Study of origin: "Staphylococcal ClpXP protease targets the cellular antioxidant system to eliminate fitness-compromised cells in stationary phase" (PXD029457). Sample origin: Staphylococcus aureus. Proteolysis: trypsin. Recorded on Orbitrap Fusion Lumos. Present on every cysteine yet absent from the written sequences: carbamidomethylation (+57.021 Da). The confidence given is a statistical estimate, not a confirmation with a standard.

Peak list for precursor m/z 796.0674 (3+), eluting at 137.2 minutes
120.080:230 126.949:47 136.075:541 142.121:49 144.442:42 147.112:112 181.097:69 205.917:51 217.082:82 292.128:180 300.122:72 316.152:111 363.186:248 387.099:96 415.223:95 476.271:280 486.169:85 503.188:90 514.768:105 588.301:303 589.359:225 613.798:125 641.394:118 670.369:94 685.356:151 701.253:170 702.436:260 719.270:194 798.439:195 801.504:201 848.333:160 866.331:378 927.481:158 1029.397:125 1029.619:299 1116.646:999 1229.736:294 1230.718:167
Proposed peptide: QDCVSEFYQLSDLVLLLSEK
Assignment confidence: high
Mods: only the fixed ones | Molecular formula: C106H168N24O36S | Bonds covered: 13 of 19 | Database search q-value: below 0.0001
Explained peaks:
| m/z | ion |
|---|---|
| 120.08 | immonium F |
| 136.08 | immonium Y |
| 147.11 | y1 |
| 217.08 | internal-SE |
| 292.13 | internal-YQ |
| 316.15 | internal-VSE |
| 363.19 | y3 |
| 387.10 | b3-NH3 |
| 476.27 | y4 |
| 486.17 | b4-NH3 |
| 503.19 | b4 |
| 589.36 | y5 |
| 701.25 | b6-H2O |
| 702.44 | y6 |
| 719.27 | b6 |
| 801.50 | y7 |
| 848.33 | b7-H2O |
| 866.33 | b7 |
| 1029.40 | b8 |
| 1029.62 | y9 |
| 1116.65 | y10 |
| 1229.74 | y11 |